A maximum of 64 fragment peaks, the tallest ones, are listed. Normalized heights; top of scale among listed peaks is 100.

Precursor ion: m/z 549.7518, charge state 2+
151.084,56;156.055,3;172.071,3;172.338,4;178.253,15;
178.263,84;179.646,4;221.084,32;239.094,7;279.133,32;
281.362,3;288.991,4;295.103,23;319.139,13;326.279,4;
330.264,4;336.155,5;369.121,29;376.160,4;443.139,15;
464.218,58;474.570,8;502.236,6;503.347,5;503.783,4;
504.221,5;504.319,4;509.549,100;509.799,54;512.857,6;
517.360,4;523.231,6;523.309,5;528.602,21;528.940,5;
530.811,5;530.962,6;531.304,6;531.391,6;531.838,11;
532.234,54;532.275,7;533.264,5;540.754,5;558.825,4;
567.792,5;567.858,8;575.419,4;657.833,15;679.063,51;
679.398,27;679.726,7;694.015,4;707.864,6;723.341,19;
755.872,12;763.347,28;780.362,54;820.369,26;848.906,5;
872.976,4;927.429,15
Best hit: GNFGGRSSGPY
Chance of being right: 99%
Not ruled out: none
Modifications: none
Monoisotopic mass: 1097.4890 Da
Explained intensity: 25%
Backbone bonds with an ion: 5 of 10
Precursor neutral mass: 1097.489 Da
Marked peaks:
172.071  b(2)
279.133  y(2)
319.139  b(3)
336.155  y(3)
376.160  b(4)
464.218  y(9)^2
723.341  y(7)
763.347  b(8)
780.362  y(8)
820.369  b(9)
927.429  y(9)

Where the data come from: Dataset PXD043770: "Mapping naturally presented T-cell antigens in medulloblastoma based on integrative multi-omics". This sample is of Homo sapiens origin. The sample: material: brain tumor tissue; clinical group: medulloblastoma; extract: HLA class I immunoprecipitation (W6/32). The samples were not digested with a protease. The spectra come from Orbitrap Fusion Lumos, and fragmentation was by CID.